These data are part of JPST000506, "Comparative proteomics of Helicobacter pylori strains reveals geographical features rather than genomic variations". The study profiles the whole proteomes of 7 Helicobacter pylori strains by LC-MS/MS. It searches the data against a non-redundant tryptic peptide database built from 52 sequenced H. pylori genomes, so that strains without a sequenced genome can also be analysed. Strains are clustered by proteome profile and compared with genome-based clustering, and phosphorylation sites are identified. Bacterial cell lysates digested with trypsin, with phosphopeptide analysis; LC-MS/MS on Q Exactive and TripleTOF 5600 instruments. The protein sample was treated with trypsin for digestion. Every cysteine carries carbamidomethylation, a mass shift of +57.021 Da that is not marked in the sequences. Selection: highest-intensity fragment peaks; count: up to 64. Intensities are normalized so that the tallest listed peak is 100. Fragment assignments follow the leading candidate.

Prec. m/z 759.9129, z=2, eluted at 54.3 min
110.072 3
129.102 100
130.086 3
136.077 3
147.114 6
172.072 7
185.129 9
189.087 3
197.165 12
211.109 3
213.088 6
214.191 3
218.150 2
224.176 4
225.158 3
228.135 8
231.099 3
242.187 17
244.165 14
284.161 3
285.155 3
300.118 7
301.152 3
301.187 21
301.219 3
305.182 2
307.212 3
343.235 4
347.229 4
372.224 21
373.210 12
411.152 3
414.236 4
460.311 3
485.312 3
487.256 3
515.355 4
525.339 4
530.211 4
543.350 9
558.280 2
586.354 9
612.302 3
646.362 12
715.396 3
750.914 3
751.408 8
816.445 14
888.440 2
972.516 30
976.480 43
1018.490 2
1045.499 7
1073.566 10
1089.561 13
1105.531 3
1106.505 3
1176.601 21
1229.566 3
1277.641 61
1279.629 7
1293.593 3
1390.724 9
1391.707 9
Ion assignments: 129.102: y1-H2O+; 130.086: y1-NH3+; 147.114: y1+; 185.129: internal IA; 189.087: internal TS; 213.088: internal TE-H2O; 214.191: a2+; 224.176: b2-H2O+; 225.158: b2-NH3+; 231.099: internal TE; 242.187: b2+; 244.165: y2+; 284.161: y3-NH3+; 301.187: y3+; 343.235: b3+; 372.224: y4+; 485.312: y5+; 515.355: a5+; 525.339: b5-H2O+; 543.350: b5+; 586.354: y6+; 715.396: y7+; 750.914: p-H2O++; 751.408: p-NH3++; 816.445: y8+; 976.480: y9+; 1089.561: y10+; 1176.601: y11+; 1277.641: y12+; 1390.724: y13+
Putative peptide: KITSICTETIAGPK
Confidence: near certain
Modifications: only the fixed ones
Precursor mass error: -0.7 ppm
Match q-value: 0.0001